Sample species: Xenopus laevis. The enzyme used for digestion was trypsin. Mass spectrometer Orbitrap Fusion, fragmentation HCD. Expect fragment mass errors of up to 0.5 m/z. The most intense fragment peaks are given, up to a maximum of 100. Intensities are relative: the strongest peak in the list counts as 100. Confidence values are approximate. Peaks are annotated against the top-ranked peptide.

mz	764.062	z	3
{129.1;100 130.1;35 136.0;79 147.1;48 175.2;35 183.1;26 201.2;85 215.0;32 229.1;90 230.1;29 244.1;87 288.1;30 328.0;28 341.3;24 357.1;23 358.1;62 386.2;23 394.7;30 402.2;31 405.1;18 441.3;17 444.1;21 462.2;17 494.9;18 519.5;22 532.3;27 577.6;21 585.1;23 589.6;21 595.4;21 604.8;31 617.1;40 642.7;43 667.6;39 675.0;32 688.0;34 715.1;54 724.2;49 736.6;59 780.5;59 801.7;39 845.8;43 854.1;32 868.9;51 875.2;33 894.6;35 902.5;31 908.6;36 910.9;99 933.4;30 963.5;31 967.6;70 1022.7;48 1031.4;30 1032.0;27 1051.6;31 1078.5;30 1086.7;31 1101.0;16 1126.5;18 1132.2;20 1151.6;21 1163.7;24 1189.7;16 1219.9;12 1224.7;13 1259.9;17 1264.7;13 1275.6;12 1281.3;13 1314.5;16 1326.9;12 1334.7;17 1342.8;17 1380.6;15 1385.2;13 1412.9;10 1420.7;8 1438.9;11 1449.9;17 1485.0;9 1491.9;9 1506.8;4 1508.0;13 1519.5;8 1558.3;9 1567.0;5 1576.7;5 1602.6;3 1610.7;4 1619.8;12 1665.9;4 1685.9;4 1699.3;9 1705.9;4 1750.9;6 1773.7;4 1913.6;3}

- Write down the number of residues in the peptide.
  Length: 19 residues.

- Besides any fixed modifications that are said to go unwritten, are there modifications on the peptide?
  Modifications to report: none.

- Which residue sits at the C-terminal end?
  Residue: lysine (K).

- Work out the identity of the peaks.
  {"147.1": "y1", "244.1": "y2", "357.1": "y3", "1078.5": "y9", "1491.9": "y12", "1619.8": "y13", "875.2": "y14²⁺", "910.9": "y15²⁺", "1031.4": "y17²⁺", "688.0": "y17³⁺", "229.1": "b2", "358.1": "b3", "129.1": "y1-H2O", "441.3": "y4-NH3", "1420.7": "b12-H2O", "1685.9": "b14-H2O", "201.2": "a2"}

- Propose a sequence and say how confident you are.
  1. VEEIAEQEHFLLHQETLPK (very strong)

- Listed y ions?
  y1, y2, y3, y9, y12, y13, y14, y15 and y17.

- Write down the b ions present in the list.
  b2 and b3.

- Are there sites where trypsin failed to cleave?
  Zero.